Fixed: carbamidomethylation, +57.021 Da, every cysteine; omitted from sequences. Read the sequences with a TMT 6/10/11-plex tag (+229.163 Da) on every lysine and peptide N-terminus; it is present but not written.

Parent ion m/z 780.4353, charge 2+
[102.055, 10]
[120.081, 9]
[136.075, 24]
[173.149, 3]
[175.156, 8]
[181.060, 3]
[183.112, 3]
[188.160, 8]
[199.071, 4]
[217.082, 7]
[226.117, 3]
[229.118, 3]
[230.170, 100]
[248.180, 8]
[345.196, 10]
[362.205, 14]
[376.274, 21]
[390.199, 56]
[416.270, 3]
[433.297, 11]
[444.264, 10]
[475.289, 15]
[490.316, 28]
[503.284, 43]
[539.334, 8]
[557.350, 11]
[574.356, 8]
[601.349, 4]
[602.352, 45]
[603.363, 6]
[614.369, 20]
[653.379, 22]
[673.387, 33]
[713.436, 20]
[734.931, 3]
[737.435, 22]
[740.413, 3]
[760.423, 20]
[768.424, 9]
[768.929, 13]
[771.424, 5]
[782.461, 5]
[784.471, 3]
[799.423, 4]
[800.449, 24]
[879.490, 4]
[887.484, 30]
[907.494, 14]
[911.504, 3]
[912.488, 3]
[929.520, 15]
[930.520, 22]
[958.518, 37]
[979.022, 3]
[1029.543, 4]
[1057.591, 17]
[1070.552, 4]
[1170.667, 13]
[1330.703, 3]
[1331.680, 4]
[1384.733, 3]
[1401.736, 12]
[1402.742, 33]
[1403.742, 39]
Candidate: CLVASFYGGK, 0.99
PTMs: only the fixed ones
Elemental formula: C66[13C]8H116N14[15N]2O18S
Calculated monoisotopic mass: 1558.8583 Da
Matched intensity: 63%
Bonds covered: 9 of 9
Stretches of unproven order: none
Peak labels:
y1 376.274
y2 433.297
y3 490.316
y4 653.379
y5 800.449
y6 887.484
y7 958.518
y8 1057.591
y9 1170.667
b1 390.199
b2 503.284
b3 602.352
b4 673.387
b5 760.423
b6 907.494
b7 1070.552
y2-NH3 416.270
a1 362.205
a2 475.289
a3 574.356
a6 879.490
parent-H2O 2+ 771.424
Imm-F 120.081
Imm-Y 136.075
whole tag 230.170
Probably co-isolated: DVIGVSEVESGYIGGDKPDPTYK, charge 4, m/z 778.92; its peaks: b2 444.264, y2 539.334, b3 557.350, b4 614.369, b5 713.436, y4 737.435

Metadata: Source species: Qipengyuania flava. The study asks how the cold-seep bacterium Erythrobacter flavus 21-3, which lacks the Sox complex, oxidises thiosulfate and makes zero-valent sulfur. TMT proteomics compared cells grown in 2216E medium with or without 40 mM thiosulfate, harvested at 18 h and 36 h, in three biological replicates. Candidate genes were then tested with knockout mutants. Sample conditions: strain: 21-3; genome: CP032228; material: cells; genotype: wild type; medium: 2216E marine broth in artificial seawater. Digestion enzyme: trypsin. Instrument: Q Exactive Plus (fragmentation by HCD).